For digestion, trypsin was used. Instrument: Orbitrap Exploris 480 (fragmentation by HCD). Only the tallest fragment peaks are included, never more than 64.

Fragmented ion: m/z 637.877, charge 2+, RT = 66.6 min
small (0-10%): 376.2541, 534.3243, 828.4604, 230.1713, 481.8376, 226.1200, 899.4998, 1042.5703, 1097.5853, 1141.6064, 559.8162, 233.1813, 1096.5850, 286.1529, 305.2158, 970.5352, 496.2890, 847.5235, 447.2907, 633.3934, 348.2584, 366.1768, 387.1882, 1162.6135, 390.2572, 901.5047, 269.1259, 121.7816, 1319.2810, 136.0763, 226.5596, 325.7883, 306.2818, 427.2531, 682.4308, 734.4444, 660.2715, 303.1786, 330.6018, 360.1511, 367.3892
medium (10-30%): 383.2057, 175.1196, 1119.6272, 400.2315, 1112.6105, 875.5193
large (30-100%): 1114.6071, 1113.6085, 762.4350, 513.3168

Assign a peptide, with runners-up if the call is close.
(+304.21)-AASVELPQR
Confidence: firm
Next best: none close

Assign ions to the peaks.
175.12 y1; 303.18 y2; 400.23 y3; 513.32 y4; 828.46 y7; 899.50 y8; 376.25 b1; 447.29 b2; 534.32 b3; 633.39 b4; 762.44 b5; 875.52 b6; 286.15 y2-NH3; 383.21 y3-NH3; 496.29 y4-NH3; 348.26 a1; 734.44 a5; 847.52 a6; 387.19 int ASVE; 305.22 intact tag